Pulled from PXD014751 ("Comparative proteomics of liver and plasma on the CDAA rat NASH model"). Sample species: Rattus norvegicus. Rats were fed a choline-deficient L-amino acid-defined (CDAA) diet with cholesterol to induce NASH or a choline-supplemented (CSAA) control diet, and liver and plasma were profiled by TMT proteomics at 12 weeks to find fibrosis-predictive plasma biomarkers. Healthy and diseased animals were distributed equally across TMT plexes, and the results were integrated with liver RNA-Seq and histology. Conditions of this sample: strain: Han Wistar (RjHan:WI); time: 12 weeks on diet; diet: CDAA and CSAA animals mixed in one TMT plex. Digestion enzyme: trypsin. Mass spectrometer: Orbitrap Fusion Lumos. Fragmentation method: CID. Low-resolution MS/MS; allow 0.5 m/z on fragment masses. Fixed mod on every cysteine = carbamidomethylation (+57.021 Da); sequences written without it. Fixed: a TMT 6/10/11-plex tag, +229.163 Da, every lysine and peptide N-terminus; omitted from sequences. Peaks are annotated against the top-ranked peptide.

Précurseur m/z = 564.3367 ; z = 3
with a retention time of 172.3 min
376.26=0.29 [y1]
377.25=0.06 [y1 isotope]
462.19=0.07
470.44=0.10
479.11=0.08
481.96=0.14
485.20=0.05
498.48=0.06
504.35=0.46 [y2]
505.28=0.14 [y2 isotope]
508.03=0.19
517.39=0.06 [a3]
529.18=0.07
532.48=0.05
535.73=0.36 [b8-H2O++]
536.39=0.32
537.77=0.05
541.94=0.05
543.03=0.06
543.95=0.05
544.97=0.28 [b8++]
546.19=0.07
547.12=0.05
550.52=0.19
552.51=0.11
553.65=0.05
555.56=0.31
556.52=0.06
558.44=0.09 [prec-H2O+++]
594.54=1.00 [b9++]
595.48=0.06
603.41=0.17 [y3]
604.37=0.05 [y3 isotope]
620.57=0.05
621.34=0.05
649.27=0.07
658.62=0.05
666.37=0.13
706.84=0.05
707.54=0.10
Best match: SVEEITSLVQK (confidence 0.90)
PTMs: only the fixed ones
Precursor mass error: -2.1 ppm
Share of listed intensity explained: 52%
Bonds covered: 3 of 10
Protein: Large ribosomal subunit protein mL43 (Mrpl43, D3ZXF8)
Position in protein: 93-103